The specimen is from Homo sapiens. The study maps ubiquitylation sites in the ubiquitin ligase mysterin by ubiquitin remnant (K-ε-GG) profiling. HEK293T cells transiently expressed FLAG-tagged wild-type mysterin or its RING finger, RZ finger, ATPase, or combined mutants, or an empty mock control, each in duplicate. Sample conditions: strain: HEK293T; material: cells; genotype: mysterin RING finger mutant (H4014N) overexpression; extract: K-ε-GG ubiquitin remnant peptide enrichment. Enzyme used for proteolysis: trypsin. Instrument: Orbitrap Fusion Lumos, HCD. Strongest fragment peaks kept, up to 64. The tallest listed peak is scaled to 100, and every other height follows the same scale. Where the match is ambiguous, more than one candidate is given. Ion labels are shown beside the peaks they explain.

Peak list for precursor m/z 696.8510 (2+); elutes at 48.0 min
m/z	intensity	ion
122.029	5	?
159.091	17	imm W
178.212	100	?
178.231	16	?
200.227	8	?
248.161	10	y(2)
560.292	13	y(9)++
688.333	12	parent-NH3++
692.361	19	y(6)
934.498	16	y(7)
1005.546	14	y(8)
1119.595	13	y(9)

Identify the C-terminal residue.
Lysine [K].

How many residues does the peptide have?
Length: 11 residues.

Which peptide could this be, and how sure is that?
WSNAK[GG]MEIATK, probability 0.99

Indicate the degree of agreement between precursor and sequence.
Error in ppm: +0.5 (calculated m/z 696.8506).

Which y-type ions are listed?
y2, y6, y7, y8 and y9.